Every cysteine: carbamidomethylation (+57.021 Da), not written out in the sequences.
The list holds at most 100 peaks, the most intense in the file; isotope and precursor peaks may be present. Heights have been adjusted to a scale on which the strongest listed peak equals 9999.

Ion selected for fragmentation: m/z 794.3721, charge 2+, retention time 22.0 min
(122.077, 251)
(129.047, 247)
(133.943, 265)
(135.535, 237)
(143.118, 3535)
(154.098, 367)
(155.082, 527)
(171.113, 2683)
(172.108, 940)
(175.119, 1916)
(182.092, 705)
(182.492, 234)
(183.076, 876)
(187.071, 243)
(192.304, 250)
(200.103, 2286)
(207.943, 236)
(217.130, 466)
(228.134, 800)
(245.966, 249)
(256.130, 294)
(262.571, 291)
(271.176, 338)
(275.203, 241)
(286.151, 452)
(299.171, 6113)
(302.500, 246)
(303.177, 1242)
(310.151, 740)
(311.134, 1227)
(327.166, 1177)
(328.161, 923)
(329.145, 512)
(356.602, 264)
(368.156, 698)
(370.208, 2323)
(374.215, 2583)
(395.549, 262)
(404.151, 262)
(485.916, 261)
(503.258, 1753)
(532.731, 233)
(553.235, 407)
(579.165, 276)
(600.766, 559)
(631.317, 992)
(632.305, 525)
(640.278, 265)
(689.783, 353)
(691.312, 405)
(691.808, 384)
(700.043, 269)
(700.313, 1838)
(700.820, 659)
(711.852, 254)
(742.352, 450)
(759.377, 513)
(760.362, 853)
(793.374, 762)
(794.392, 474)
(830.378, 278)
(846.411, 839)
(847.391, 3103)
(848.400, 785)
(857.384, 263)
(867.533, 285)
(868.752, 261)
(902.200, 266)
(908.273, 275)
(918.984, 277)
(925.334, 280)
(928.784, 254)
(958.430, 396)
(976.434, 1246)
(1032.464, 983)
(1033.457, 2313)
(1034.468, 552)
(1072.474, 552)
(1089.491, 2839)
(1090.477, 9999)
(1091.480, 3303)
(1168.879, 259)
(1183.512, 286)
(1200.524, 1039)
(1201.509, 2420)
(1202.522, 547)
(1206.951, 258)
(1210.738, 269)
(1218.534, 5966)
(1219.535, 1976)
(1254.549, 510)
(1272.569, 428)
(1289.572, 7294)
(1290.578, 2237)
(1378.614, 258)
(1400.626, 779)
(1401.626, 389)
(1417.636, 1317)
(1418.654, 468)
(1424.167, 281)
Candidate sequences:
- AVQAQGGESQ(deam)QEAQR	60%
- AVQAQGGESQQ(deam)EAQR	40%
Localization is not certain.
Protein match: Nuclear mitotic apparatus protein 1 (NUMA1, Q14980)
Protein positions: 1574-1588
Taxon: Homo sapiens
Ion assignments (first sequence):
- a2, 143.12
- b2, 171.11
- internal-QA-CO, 172.11
- y1, 175.12
- internal-GE, 187.07
- internal-QA, 200.10
- internal-VQ, 228.13
- a3, 271.18
- y2-NH3, 286.15
- b3, 299.17
- y2, 303.18
- internal-QEA-H2O, 311.13
- internal-QAQ, 328.16
- internal-QEA, 329.15
- b4, 370.21
- y3, 374.22
- y4, 503.26
- y11-H2O^2+, 600.77
- y5, 631.32
- y13-H2O^2+, 700.31
- y13-H2O^2+ 13C, 700.82
- y6-H2O, 742.35
- y6, 760.36
- y7, 847.39
- y7 13C, 848.40
- y8-H2O, 958.43
- y8, 976.43
- y9, 1033.46
- y9 13C, 1034.47
- y10-H2O, 1072.47
- y10, 1090.48
- y10 13C, 1091.48
- y11-H2O, 1200.52
- y11-NH3, 1201.51
- y11-NH3 13C, 1202.52
- y11, 1218.53
- y11 13C, 1219.54
- y12, 1289.57
- y12 13C, 1290.58
- y13, 1417.64

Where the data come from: Organism of origin: Homo sapiens. Sample details: clinical group: histologically normal; time: adult; material: CD8+ T cells; extract: SDS-PAGE gel protein fractionation; method: gel fractionation, LTQ Orbitrap Elite; fraction: 04. Peptides were produced with trypsin as the protease. Fragmentation = HCD.